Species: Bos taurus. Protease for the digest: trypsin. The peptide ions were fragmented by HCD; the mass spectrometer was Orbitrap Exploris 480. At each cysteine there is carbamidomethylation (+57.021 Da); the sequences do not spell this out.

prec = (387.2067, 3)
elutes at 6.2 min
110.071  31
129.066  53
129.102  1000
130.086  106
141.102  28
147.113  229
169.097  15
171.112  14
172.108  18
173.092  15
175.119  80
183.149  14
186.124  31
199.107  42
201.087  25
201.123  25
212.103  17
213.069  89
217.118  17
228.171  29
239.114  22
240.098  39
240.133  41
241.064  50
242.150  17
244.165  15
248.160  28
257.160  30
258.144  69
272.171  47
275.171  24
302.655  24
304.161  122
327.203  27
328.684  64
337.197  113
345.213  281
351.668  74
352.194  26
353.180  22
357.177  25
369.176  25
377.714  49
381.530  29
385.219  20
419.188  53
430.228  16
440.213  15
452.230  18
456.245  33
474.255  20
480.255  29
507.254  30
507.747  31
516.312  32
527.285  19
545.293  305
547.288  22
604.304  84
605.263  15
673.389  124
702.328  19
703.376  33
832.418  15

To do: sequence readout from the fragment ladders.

The precursor ion (m/z 387.2067, charge 3+) has a neutral mass of 1158.598 Da.

y series | from C-terminus | start H2O + H+ (19.018):
y1 175.119: +156.101 = R
y2 304.161: +129.042 = E
y3 419.188: +115.027 = D
y4 547.288: +128.100 = K
y5 604.304: +57.016 = G
y6 703.376: +99.072 = V
y7 832.418: +129.042 = E
Intact peptide (MH+) less the final y ion: 327.19 = a gap, not read here

What the steps support is (327.19 Da)EVGKDER; they leave the rest open.

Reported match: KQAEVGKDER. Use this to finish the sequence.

- KQA: calculated 327.191, observed 327.19
Total: 1158.599 Da calculated, 1158.598 Da from the precursor.

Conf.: 0.99
Identified fragments:
175.119  y1
304.161  y2
419.188  y3
547.288  y4
604.304  y5
302.655  y5++
703.376  y6
352.194  y6++
832.418  y7
452.230  y8++
257.160  b2
507.254  y9-H2O++
507.747  y9-NH3++
240.133  b2-NH3
440.213  b4-NH3
381.530  p-NH3+++